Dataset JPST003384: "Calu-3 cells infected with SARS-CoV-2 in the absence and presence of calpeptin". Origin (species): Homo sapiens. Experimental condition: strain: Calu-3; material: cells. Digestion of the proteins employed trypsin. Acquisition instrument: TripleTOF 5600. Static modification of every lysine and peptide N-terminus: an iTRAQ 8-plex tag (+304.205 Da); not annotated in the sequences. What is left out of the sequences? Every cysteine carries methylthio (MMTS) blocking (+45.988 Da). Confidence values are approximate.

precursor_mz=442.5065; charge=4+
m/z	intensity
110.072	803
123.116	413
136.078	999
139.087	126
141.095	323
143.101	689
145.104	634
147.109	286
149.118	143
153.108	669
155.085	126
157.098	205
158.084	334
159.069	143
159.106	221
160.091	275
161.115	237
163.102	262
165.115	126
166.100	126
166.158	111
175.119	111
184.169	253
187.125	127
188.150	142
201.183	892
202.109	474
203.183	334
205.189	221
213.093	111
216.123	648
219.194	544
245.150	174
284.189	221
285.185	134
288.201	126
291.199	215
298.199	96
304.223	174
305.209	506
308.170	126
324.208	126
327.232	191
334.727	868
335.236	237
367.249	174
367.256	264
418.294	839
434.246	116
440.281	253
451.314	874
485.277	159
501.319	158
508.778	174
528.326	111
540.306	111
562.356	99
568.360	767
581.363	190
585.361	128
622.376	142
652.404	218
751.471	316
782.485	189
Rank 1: LYAVHQEGNK, 0.98
Mods: only the fixed ones; Formula: C65[13C]14H127N21[15N]2O22; Monoisotopic mass: 1765.9936 Da; Precursor mass error: +1.8 ppm; Bond coverage: 6 of 9; Organism: Homo sapiens; Measured neutral mass: 1765.997 Da; Order not shown by the fragments: H5-E7, G8-N9
Interpreted peaks:
y1	451.31
y3	622.38
y6++	508.78
b1	418.29
b2	581.36
b3	652.40
b4	751.47
imm. H	110.07
imm. Y	136.08